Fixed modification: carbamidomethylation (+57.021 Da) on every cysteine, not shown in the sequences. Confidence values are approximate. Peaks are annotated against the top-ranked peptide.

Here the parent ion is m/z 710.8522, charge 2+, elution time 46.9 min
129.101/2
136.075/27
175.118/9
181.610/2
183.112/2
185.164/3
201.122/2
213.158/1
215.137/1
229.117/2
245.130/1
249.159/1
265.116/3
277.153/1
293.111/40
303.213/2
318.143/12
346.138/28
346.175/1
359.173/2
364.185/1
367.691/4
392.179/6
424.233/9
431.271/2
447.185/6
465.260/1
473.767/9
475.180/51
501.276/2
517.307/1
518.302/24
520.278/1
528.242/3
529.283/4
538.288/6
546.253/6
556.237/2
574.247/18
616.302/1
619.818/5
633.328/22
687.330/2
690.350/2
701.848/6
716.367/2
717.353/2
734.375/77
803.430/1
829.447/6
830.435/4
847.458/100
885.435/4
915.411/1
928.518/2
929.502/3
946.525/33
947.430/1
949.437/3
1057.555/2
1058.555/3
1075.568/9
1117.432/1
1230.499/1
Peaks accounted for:
m/z 175.12: y1
m/z 303.21: y2
m/z 431.27: y3
m/z 518.30: y4
m/z 633.33: y5
m/z 734.38: y6
m/z 367.69: y6++
m/z 847.46: y7
m/z 424.23: y7++
m/z 946.53: y8
m/z 473.77: y8++
m/z 1075.57: y9
m/z 538.29: y9++
m/z 619.82: y10++
m/z 346.14: b3
m/z 475.18: b4
m/z 574.25: b5
m/z 687.33: b6
m/z 501.28: y4-NH3
m/z 616.30: y5-NH3
m/z 716.37: y6-H2O
m/z 717.35: y6-NH3
m/z 829.45: y7-H2O
m/z 830.44: y7-NH3
m/z 928.52: y8-H2O
m/z 929.50: y8-NH3
m/z 1057.56: y9-H2O
m/z 529.28: y9-H2O++
m/z 556.24: b5-H2O
m/z 318.14: a3
m/z 447.19: a4
m/z 546.25: a5
m/z 701.85: precursor-H2O++
m/z 185.16: internal-VL-CO
m/z 201.12: internal-EV-CO
m/z 213.16: internal-VL
m/z 215.14: internal-LT
m/z 229.12: internal-EV
m/z 265.12: internal-YE-CO
m/z 293.11: internal-YE
m/z 392.18: internal-YEV
m/z 136.08: immonium Y
m/z 1058.56: y9-H2O isotope
ID: (pyro)-EAYEVLTDSQKR
Probability correct: 0.75
Neutral mass: 1419.690 Da

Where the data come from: Peptides were generated by digestion with trypsin. Spectra were recorded on Orbitrap Fusion Lumos using HCD fragmentation.